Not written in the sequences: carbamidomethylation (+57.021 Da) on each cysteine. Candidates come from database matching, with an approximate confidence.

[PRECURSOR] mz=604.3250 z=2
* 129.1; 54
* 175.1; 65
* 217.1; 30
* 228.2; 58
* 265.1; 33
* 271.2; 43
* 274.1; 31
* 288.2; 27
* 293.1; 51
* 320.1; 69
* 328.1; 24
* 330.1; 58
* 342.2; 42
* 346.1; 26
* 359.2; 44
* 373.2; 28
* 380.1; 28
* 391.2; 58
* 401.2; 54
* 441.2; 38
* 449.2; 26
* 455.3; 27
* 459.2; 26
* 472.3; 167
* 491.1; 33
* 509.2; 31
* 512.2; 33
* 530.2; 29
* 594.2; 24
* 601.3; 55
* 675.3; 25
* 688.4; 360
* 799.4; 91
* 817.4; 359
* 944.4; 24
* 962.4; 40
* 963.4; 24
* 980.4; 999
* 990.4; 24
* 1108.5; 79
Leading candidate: VKYESELAIR - confident, 99%
Precursor error: -21.0 ppm
Matched intensity: 76%
Bonds covered: 9 of 9
Order not shown by the fragments: none
Peak annotations: 980.4 = y8, 688.4 = y6, 817.4 = y7, 472.3 = y4, 799.4 = y7-H2O, 1108.5 = y9, 175.1 = y1, 391.2 = b3, 228.2 = b2, 601.3 = y5, 359.2 = y3, 271.2 = y2-NH3, 342.2 = y3-NH3, 962.4 = y8-H2O, 373.2 = b3-H2O, 455.3 = y4-NH3, 288.2 = y2

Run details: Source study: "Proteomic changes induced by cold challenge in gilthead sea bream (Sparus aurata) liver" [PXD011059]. Derived from Sparus aurata. Sample details: material: liver (pool of three fish); time: t2 (end of 4-week cold maintenance at 11 °C); medium: experimental feed formulation; setting: recirculating aquaculture system tanks; extract: urea/thiourea/CHAPS protein extract, filter-aided tryptic digest. Proteins were subjected to digestion with trypsin. Instrument = Q-Tof Ultima. Fragment m/z values are accurate only to about 0.5.